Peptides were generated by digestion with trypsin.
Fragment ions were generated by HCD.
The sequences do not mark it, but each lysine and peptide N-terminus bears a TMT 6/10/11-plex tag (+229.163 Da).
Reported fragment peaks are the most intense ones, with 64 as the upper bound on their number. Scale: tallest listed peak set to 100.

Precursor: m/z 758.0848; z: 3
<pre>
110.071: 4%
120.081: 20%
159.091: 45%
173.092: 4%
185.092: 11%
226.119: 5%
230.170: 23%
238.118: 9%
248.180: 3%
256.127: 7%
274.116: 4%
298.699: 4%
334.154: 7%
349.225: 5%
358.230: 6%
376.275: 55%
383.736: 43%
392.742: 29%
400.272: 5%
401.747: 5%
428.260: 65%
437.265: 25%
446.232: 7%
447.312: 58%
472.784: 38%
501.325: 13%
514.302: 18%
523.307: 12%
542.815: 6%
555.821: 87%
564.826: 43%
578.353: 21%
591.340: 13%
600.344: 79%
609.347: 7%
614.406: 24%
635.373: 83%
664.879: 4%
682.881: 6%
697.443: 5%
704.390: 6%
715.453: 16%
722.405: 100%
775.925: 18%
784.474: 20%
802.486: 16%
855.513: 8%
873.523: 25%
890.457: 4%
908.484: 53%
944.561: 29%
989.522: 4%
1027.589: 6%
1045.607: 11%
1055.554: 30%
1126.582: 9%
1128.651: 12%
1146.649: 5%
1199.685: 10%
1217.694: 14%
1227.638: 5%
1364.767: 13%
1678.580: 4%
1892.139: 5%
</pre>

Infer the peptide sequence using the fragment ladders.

Neutral mass 2271.233 Da (precursor m/z 758.0848, 3+).

y series, read from the C-terminus, starting from water plus a proton (19.018):
y1 376.275: +357.257 = K(+229.16)
y2 447.312: +71.037 = A
y3 578.353: +131.041 = M
y4 635.373: +57.020 = G
y5 722.405: +87.032 = S
y6 908.484: +186.079 = W
y7 1055.554: +147.070 = F
y8 1126.582: +71.028 = A
y9 1227.638: +101.056 = T
Delta (MH+ - last y): 1044.60 = residues left unassigned

b ions read from the N-terminal end; the starting point is a proton (1.007):
b2 400.272: +399.265 = maybe A + V, or G + L/I, after taking off the terminal +229.16; order not shown
b3 501.325: +101.053 = T
b4 614.406: +113.081 = L/I
b5 715.453: +101.047 = T
b6 802.486: +87.033 = S
b7 873.523: +71.037 = A
b8 944.561: +71.038 = A
b9 1045.607: +101.046 = T
b10 1146.649: +101.042 = T
b11 1217.694: +71.045 = A
b12 1364.767: +147.073 = F

What the steps support is <399.265>TLTSAATTAFWSGMAK; they leave the rest open. Read L as L or I.

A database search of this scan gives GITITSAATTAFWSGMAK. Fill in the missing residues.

399.265 Da is (+229.16)-GI, whose residues add up to 399.268.
Total: 2271.234 Da calculated, 2271.233 Da from the precursor.

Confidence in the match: 90%
Assignments: 376.275 [y1], 447.312 [y2], 578.353 [y3], 635.373 [y4], 722.405 [y5], 908.484 [y6], 1055.554 [y7], 1126.582 [y8], 1227.638 [y9], 400.272 [b2], 501.325 [b3], 614.406 [b4], 715.453 [b5], 802.486 [b6], 873.523 [b7], 944.561 [b8], 1045.607 [b9], 1146.649 [b10], 1217.694 [b11], 1364.767 [b12], 704.390 [y5-H2O], 446.232 [y6-NH3++], 697.443 [b5-H2O], 784.474 [b6-H2O], 855.513 [b7-H2O], 1027.589 [b9-H2O], 1128.651 [b10-H2O], 1199.685 [b11-H2O], 173.092 [AT internal], 274.116 [WS internal], 334.154 [FW internal], 120.081 [imm. F], 159.091 [imm. W], 230.170 [intact tag]